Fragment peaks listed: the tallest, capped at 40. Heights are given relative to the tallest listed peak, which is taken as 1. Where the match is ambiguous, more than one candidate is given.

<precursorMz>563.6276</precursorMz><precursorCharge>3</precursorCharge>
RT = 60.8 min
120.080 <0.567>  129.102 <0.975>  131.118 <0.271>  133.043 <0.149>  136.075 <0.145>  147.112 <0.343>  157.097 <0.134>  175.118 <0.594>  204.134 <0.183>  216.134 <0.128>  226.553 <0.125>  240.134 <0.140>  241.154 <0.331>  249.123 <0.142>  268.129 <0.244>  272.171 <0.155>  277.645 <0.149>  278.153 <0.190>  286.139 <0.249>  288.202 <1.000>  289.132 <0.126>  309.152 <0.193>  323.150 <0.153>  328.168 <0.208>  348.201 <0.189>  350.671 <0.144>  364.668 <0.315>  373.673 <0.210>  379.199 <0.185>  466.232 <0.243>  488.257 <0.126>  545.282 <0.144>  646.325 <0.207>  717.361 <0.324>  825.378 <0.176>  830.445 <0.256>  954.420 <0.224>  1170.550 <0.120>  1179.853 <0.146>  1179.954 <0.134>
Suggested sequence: (+26)-HALHC(cam)TILASAGQQR
Certainty: 80%
Runners-up: none in contention
Peaks accounted for: 175.118: y1 | 717.361: y7 | 364.668: b6-H2O^2 | 830.445: y8 | 373.673: b6^2 | 646.325: y6 | 348.201: b3 | 323.150: b5^2 | 133.043: Imm-C(cam) | 350.671: y7-NH3^2 | 488.257: y4

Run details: Species sampled: Homo sapiens. The sample: strain: OCI-AML5; material: cells. Proteins were subjected to digestion with trypsin. These are HCD spectra acquired on Q Exactive HF.